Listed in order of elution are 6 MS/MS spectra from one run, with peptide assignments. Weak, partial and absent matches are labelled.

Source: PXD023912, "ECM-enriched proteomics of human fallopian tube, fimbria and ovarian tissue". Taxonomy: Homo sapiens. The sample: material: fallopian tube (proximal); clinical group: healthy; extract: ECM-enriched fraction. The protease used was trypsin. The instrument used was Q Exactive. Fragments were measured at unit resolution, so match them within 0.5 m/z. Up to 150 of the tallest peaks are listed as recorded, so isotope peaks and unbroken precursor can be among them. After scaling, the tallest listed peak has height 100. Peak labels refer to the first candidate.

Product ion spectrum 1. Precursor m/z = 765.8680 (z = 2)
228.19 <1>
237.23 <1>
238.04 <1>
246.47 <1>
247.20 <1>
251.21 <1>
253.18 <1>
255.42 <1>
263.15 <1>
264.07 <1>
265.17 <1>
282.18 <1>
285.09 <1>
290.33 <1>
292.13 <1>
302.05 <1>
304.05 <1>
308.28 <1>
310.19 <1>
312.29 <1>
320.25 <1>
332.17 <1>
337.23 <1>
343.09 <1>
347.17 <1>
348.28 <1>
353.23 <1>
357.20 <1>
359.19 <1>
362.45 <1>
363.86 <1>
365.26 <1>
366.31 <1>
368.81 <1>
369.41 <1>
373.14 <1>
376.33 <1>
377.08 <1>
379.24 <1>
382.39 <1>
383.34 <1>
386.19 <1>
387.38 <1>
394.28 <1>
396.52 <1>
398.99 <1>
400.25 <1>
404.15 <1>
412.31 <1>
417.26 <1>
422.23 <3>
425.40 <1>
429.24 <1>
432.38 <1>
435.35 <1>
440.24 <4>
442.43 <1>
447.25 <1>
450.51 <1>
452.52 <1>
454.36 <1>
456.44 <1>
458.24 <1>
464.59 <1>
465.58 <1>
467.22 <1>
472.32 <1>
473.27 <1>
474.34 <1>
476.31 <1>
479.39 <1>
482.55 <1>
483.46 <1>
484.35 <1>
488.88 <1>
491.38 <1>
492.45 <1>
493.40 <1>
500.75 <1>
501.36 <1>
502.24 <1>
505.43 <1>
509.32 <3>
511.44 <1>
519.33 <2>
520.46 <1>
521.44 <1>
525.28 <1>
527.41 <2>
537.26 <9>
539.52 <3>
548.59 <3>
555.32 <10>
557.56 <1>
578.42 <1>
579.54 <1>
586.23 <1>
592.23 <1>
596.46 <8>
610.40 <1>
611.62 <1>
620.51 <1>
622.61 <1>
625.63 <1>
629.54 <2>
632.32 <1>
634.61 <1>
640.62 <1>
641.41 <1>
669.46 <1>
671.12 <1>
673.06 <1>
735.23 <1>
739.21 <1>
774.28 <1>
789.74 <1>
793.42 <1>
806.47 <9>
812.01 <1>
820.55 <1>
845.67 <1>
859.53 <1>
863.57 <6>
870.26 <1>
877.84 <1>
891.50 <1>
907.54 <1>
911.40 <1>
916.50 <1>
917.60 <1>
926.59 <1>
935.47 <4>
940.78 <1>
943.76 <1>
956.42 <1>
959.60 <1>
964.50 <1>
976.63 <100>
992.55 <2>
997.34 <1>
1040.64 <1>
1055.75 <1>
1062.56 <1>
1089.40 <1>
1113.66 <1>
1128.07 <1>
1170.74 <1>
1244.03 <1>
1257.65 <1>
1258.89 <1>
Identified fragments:
y5	539.52
y6	596.46
y8	806.47
y9	863.57
y10	976.63
y13(2+)	629.54
b6	555.32
b10	935.47
b6-H2O	537.26
a6	527.41
Leading candidate: DGTSGHP[+15.9949]GPIGPP[+15.9949]GPR
Estimated probability: 65%
Alternatives: something unlisted (35%)

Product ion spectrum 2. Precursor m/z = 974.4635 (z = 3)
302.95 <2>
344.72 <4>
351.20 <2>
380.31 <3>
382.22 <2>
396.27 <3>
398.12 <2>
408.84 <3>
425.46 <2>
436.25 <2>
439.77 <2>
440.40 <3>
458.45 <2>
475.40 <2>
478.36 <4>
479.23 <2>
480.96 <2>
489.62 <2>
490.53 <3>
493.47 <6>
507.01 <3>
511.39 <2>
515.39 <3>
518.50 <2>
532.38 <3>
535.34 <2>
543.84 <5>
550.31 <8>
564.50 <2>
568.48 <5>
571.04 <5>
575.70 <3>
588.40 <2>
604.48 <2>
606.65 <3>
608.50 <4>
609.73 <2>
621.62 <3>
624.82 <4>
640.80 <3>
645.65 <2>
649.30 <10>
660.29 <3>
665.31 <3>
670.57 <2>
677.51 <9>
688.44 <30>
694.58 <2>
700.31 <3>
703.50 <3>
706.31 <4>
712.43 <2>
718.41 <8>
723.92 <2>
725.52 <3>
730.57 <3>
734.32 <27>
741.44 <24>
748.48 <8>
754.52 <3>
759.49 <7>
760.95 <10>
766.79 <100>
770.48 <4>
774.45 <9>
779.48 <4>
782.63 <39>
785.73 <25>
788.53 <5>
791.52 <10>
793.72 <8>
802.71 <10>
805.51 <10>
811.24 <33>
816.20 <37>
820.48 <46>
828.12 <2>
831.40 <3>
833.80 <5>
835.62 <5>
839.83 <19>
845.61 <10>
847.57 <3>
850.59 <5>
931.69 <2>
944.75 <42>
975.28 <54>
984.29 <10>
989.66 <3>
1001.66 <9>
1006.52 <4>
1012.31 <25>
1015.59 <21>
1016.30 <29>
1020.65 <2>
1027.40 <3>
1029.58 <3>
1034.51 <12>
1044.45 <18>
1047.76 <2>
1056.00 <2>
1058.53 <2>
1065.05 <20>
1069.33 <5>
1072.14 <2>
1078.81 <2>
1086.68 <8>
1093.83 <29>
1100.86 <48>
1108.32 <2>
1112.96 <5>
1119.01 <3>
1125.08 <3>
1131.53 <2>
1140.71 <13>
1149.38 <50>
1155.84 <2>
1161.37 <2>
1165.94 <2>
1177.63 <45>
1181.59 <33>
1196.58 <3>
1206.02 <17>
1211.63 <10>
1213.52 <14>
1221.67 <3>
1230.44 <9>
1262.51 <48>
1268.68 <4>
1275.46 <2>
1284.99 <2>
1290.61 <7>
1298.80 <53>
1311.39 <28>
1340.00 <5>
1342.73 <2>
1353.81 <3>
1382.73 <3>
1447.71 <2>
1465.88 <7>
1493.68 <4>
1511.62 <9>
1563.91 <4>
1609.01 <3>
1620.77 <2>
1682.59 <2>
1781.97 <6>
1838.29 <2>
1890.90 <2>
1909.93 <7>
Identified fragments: none
Leading candidate: unidentified

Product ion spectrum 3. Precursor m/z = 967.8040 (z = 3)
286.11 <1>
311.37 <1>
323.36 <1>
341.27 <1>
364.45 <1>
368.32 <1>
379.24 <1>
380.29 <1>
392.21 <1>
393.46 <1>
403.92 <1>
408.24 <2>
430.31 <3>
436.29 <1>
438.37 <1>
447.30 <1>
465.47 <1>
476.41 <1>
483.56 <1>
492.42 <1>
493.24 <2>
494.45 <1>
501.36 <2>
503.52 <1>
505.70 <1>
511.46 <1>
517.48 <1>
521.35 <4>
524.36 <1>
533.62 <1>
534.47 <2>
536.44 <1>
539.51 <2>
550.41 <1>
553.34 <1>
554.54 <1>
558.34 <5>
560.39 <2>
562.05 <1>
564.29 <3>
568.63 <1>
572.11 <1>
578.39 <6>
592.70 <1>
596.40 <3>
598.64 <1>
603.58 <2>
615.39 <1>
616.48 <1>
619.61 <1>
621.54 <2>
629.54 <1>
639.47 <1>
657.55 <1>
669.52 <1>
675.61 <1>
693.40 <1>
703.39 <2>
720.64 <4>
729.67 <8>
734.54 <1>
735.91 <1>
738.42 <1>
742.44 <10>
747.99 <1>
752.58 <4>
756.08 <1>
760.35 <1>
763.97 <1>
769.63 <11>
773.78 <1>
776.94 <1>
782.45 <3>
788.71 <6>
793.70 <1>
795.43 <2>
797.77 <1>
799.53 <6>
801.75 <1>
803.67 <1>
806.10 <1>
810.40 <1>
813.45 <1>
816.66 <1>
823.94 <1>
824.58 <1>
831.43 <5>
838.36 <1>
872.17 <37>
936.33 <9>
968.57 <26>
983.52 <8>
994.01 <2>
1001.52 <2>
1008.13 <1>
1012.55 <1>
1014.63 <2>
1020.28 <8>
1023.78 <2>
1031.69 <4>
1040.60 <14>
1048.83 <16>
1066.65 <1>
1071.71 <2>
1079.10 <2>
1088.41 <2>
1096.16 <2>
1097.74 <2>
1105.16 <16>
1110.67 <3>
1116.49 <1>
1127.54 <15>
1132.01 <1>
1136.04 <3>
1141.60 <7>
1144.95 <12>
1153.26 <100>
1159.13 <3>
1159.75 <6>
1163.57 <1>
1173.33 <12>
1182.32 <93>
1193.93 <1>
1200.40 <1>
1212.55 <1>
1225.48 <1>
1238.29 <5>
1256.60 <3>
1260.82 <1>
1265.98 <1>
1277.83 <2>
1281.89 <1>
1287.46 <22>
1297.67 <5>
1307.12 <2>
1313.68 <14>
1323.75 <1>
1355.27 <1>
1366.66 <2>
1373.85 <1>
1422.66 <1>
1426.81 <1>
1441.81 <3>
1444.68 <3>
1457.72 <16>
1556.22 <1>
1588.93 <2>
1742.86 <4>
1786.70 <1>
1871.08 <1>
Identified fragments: none
Leading candidate: none found

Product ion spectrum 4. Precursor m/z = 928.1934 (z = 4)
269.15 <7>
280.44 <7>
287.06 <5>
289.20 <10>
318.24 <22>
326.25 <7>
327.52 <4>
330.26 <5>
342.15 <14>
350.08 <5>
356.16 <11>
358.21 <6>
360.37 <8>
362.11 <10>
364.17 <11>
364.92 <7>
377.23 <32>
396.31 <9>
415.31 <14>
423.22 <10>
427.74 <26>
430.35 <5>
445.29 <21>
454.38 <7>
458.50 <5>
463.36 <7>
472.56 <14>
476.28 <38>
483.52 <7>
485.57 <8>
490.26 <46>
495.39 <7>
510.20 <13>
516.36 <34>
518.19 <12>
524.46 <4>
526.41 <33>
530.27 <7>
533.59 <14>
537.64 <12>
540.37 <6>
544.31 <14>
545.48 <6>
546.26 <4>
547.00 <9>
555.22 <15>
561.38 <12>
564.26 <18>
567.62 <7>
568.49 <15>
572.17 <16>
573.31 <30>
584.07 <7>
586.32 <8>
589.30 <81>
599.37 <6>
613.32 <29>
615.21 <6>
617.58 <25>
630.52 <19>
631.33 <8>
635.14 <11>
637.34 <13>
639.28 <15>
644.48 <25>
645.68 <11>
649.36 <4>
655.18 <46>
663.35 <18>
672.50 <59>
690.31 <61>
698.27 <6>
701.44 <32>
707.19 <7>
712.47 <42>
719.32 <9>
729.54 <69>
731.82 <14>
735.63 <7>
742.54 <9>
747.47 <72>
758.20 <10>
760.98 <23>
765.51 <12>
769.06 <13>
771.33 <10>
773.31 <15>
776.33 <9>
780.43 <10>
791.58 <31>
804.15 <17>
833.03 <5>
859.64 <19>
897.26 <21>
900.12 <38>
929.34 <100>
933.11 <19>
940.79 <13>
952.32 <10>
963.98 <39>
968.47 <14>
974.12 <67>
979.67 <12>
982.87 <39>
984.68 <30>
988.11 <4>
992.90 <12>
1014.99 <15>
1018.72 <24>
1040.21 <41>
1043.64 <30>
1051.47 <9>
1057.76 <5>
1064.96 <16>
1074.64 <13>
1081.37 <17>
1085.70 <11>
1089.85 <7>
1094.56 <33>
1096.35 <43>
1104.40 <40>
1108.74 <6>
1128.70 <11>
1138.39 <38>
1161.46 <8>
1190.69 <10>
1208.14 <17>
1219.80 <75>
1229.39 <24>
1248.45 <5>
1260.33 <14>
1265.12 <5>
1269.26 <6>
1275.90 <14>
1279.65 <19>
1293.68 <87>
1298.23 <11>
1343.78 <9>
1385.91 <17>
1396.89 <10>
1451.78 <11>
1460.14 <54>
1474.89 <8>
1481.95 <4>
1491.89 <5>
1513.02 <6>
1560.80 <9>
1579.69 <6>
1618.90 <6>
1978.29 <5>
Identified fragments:
y5	589.30
y8	968.47
y10	1138.39
y25(2+)	1343.78
y27(3+)	982.87
b6	707.19
b13	1481.95
b19(2+)	1064.96
b21(2+)	1128.70
y2-NH3	287.06
b3-NH3	362.11
b6-NH3	690.31
b14-H2O	1560.80
Leading candidate: QFCQTVGYPCVVRPSYVLSGAAMNVAYTDGDLER
Estimated probability: 70%
Alternatives: something unlisted (30%)

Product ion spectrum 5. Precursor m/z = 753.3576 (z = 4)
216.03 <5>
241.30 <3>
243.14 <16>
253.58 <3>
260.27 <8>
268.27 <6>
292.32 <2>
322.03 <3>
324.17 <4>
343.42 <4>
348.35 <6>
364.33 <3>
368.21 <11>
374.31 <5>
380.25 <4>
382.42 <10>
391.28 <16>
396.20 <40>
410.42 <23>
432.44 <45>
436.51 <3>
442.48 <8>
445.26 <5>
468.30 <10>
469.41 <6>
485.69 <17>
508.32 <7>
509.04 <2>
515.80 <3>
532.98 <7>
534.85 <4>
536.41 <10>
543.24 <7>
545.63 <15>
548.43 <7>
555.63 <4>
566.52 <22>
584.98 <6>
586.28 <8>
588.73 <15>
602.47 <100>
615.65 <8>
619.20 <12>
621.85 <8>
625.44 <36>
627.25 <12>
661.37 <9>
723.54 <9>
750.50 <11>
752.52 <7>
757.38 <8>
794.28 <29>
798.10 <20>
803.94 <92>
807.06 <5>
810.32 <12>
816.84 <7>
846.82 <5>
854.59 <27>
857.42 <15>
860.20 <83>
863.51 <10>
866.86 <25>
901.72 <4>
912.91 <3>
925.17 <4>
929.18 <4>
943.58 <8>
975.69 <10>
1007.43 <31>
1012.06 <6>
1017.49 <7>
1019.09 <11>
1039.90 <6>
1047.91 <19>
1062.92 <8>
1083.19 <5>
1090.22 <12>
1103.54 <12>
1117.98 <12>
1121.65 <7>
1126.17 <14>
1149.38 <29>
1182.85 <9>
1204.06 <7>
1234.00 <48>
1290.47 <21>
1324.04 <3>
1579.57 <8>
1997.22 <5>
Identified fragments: none
Leading candidate: unassigned

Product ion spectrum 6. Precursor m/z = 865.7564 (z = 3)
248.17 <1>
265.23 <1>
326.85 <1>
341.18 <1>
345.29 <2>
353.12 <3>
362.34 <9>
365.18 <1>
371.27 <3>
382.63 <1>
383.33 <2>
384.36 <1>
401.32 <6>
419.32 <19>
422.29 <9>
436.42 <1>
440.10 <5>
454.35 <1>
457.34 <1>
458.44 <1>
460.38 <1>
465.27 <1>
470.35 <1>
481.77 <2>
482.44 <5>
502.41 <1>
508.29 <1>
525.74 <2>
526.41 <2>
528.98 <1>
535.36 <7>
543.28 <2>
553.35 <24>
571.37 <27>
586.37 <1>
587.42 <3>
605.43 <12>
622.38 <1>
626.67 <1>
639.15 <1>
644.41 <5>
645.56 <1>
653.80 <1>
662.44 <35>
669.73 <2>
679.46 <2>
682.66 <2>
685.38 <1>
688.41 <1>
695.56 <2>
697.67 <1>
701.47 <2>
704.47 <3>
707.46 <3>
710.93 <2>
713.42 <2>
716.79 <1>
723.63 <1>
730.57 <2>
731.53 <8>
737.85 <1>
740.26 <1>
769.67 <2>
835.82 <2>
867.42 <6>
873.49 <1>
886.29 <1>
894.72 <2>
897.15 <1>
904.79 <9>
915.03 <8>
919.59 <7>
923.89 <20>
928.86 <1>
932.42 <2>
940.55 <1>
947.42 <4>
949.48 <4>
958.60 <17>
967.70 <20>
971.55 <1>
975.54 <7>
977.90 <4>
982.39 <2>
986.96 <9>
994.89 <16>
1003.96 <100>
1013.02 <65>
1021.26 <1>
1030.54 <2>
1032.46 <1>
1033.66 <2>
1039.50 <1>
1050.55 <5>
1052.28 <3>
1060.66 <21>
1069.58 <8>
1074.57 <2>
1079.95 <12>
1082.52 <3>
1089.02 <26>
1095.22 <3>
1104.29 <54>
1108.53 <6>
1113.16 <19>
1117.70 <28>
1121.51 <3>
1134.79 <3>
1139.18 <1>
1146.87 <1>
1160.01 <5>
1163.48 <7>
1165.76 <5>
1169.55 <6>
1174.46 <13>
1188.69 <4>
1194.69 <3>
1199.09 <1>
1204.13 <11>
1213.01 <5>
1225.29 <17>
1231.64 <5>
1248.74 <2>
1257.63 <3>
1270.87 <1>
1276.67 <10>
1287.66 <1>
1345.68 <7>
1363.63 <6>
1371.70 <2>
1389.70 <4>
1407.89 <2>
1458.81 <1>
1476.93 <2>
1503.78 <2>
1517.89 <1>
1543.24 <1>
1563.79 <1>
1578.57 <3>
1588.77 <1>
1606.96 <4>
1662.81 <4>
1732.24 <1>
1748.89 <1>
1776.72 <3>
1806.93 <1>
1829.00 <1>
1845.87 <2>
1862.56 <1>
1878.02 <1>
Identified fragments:
y3	362.34
y7	919.59
y10	1188.69
b12(2+)	704.47
b21(2+)	1225.29
y5-NH3	587.42
b11-H2O	1276.67
b12-H2O	1389.70
b19-H2O(2+)	1108.53
y9 or b19(2+)	1117.70
Leading candidate: FYAPWCGHCKTLAPTWEELSKK
Estimated probability: 35%
Alternatives: something unlisted (65%)